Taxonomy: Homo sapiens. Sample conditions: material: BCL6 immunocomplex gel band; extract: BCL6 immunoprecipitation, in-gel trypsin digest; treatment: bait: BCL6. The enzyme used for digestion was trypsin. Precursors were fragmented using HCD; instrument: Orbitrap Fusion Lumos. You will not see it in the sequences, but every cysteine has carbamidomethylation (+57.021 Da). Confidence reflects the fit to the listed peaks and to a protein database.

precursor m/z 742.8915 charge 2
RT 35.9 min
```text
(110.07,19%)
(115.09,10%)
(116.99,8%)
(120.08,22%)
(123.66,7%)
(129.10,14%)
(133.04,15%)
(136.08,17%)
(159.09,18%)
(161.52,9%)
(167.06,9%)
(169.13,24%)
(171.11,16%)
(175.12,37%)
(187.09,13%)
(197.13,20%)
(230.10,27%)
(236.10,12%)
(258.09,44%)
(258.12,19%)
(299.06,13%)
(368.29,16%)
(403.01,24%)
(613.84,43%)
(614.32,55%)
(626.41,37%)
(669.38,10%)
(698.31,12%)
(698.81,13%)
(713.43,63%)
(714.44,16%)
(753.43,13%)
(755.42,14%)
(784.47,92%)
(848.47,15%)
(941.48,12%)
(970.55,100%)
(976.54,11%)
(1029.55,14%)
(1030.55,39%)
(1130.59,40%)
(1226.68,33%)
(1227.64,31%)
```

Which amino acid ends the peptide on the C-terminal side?
Arginine, symbol R.

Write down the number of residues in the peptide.
13 residues.

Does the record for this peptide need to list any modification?
Nope.

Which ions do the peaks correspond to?
- y(1) +R, 175.12
- y(5), 626.41
- y(6) +S, 713.43
- y(7) +A, 784.47
- y(8) +W, 970.55
- y(9) +C, 1130.59
- y(10) +P, 1227.64
- y(10) 2+, 614.32
- b(2) +LG, 171.11
- int. PC-CO, 230.10
- int. PC, 258.09
- immonium C(cam), 133.04
- immonium W, 159.09

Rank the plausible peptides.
{"LGSPCWASPQLLR": "99%"}

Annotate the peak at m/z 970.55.
The ion y(8) gives the peak at m/z 970.55; it corresponds to the last 8 residues (WASPQLLR), charge 1+.

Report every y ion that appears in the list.
y1, y5, y6, y7, y8, y9 and y10.

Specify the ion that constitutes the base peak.
The peak at m/z 970.55 is y(8): the last 8 residues (WASPQLLR), charge 1+.